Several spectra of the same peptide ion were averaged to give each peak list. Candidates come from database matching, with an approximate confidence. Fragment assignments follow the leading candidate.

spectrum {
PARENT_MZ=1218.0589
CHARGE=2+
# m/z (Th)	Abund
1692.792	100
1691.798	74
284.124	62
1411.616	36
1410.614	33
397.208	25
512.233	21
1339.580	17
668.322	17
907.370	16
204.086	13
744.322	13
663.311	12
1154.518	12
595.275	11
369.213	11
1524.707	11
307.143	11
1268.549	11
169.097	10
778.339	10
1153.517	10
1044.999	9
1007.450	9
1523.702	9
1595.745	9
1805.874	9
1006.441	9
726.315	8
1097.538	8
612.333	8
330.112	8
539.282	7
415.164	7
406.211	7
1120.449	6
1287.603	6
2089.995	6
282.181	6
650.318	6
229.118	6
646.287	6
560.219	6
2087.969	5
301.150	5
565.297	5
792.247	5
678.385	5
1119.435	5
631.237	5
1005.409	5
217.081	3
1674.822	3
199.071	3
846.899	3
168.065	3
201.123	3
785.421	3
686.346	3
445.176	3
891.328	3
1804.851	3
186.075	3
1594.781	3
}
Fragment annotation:
* 307.14 = y2 +C(+57.02)K
* 406.21 = y3 +V
* 663.31 = y5 +QE
* 778.34 = y6 +D
* 1006.44 = y8 +VE
* 1153.52 = y9 +F
* 1268.55 = y10 +D
* 1339.58 = y11 +A
* 1410.61 = y12 +A
* 1523.70 = y13 +I
* 1691.80 = y15 +PA
* 217.08 = b2 +DT
* 445.18 = b4 +MP
* 631.24 = b6 +AD
* 744.32 = b7 +L
* 646.29 = y5-NH3
* 199.07 = b2-H2O
* 330.11 = b3-H2O
* 726.32 = b7-H2O
* 169.10 = internal PA
* 201.12 = internal DL-CO
* 229.12 = internal DL
* 282.18 = internal LPA
* 284.12 = internal PAD
* 397.21 = internal PADL
* 415.16 = internal MPAD
* 539.28 = internal PAIAAD
* 565.30 = internal PADLPA
* 1007.45 = y8 isotope
* 1154.52 = y9 isotope
* 1411.62 = y12 isotope
* 1524.71 = y13 isotope
* 1692.79 = y15 isotope
Putative peptide: DTMPADLPAIAADFVEDQEVC(+57.02)K (prob. 99%)
Mods: carbamidomethylation on C21; Chemical formula: C104H163N25O38S2; Backbone bonds with an ion: 14 of 21; From protein: Albumin (Alb, P07724); Residues: 320-341; Taxon: Mus musculus; Residues whose order the peaks leave open: D1-T2, M3-P4, A5-D6, P8-A9, V15-E16, Q18-E19, C21-K22

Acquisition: The sample was prepared from Mus musculus. MS/MS fragmentation: HCD.